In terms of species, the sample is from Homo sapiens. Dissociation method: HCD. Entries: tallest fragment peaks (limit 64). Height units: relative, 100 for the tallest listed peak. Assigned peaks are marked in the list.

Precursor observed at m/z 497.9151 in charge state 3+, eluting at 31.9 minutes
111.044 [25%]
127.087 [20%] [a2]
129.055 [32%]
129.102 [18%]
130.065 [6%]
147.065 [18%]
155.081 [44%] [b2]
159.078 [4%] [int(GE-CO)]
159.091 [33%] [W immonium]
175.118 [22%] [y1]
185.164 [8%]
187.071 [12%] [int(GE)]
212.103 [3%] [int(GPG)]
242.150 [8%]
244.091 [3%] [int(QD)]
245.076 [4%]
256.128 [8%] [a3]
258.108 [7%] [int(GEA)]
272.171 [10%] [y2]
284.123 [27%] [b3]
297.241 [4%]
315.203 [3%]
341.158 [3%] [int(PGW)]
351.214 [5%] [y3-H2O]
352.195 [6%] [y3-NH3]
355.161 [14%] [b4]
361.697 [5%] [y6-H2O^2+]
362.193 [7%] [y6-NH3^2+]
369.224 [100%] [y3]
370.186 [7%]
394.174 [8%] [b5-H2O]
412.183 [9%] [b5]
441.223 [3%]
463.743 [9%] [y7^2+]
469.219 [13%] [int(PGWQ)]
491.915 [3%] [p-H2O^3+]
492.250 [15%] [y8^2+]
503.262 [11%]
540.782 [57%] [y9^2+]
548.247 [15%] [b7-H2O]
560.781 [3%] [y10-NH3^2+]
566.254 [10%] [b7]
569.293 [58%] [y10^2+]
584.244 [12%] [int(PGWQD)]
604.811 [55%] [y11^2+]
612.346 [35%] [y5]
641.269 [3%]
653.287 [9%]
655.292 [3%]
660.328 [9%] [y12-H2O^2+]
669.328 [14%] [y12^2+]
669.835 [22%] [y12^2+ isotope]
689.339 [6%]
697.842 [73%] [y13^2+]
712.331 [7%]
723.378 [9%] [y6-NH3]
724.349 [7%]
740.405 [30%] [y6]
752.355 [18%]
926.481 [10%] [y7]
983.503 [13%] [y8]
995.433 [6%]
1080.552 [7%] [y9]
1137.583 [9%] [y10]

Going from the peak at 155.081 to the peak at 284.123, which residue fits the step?
That is a gap of 129.042, so it matches glutamate (E) (residue mass 129.043).

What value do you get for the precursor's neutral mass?
The m/z less the proton mass (1.00728), all multiplied by 3, is 1490.723 Da.

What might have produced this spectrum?
PGEAGPGWQDKPPR (prob. 0.99)

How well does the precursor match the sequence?
m/z (calc) = 497.9162; error = -2.1 ppm.

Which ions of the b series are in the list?
b2, b3, b4, b5 and b7.